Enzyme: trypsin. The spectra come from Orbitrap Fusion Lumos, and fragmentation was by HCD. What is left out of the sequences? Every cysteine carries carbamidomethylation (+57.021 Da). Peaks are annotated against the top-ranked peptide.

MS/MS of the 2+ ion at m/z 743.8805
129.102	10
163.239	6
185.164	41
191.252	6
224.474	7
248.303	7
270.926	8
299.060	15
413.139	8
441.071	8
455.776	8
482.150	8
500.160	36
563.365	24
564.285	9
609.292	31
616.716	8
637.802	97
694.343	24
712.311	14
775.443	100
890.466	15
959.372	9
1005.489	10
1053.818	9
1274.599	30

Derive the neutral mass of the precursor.
It is 1485.746 Da, since (m/z − 1.00728) × 2 gives that value.

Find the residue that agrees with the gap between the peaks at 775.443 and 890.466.
A difference of 115.023 is observed; it matches aspartate (D), residue mass 115.027.

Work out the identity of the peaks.
775.443: y6
637.802: y11²⁺
185.164: a2
609.292: y10²⁺
1274.599: y11
563.365: y4
694.343: y12²⁺
890.466: y7
712.311: b7
1005.489: y8
129.102: y1-H2O

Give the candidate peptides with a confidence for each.
VIGPDDDPDFLRK (high, 99%)

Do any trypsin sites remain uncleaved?
Yes, 1; the enzyme did not cut after R12.

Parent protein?
Uncharacterized protein (MSMEG_0976, A0QR40), residues 32 to 44.

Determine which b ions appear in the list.
b7.

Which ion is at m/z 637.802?
The peak at m/z 637.802 is the ion y11²⁺, which here means the last 11 residues (GPDDDPDFLRK), charge 2+.